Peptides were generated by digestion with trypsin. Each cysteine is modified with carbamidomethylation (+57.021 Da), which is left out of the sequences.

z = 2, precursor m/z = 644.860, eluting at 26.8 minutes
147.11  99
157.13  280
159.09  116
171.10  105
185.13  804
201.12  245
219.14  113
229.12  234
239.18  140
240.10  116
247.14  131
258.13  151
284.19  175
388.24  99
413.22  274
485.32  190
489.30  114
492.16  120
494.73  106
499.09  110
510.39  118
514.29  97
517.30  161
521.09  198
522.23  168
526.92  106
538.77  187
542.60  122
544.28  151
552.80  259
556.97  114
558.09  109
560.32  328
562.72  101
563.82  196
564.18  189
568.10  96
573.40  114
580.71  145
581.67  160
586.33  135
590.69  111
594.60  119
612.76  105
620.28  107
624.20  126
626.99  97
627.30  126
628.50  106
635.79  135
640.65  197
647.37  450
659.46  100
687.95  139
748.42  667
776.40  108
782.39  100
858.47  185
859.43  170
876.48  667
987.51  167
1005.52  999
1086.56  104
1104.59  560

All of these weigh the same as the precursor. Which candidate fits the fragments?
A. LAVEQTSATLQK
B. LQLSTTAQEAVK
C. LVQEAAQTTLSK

A
b and y ions with a match: 9 for A, 1 for B and 2 for C.

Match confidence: almost certain, 99%
Annotated peaks: 147.11: y1, 489.30: y4, 647.37: y6, 748.42: y7, 876.48: y8, 1005.52: y9, 1104.59: y10, 552.80: y10^2+, 185.13: b2, 858.47: y8-H2O, 987.51: y9-H2O, 157.13: a2, 229.12: internal VE